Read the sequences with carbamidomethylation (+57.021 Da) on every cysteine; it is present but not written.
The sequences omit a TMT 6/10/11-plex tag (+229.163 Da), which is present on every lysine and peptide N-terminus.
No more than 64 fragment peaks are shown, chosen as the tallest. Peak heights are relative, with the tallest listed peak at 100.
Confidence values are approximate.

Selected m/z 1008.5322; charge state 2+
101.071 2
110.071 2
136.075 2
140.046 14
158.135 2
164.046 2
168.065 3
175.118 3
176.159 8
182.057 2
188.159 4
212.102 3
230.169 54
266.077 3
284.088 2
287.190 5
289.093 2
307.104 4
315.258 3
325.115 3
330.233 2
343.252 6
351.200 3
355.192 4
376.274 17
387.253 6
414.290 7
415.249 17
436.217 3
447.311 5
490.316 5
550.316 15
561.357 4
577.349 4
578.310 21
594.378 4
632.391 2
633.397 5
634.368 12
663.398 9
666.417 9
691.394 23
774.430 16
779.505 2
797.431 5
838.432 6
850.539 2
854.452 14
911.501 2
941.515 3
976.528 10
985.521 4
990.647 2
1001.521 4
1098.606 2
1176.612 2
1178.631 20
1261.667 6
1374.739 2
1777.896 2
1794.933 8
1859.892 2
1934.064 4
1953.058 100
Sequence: GQYLM(ox)PNIGYGSNK (0.99)
Chemical formula: C84[13C]8H144N20[15N]2O26S; Monoisotopic mass: 2015.0552 Da; Explained intensity: 53%; Order taken from the database: P6-I8
Interpreted peaks:
| m/z | ion |
|---|---|
| 101.071 | imm Q |
| 136.075 | imm Y |
| 230.169 | whole tag |
| 287.190 | b1 |
| 376.274 | y1 |
| 387.253 | a2 |
| 415.249 | b2 |
| 490.316 | y2 |
| 550.316 | a3 |
| 577.349 | y3 |
| 578.310 | b3 |
| 634.368 | y4 |
| 663.398 | a4 |
| 691.394 | b4 |
| 774.430 | b5-CH4SO |
| 797.431 | y5 |
| 838.432 | b5 |
| 854.452 | y6 |
| 976.528 | p-CH4SO++ |
| 985.521 | b7-CH4SO |
| 1098.606 | b8-CH4SO |
| 1178.631 | y9 |
| 1261.667 | y10-CH4SO |

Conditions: Sample species: Nematostella vectensis. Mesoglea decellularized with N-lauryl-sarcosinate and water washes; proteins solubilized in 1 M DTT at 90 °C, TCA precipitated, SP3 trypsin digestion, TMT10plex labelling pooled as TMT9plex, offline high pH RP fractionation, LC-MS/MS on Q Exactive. The sample: material: decellularized mesoglea (extracellular matrix). Proteins were digested with trypsin. Instrument used: Q Exactive.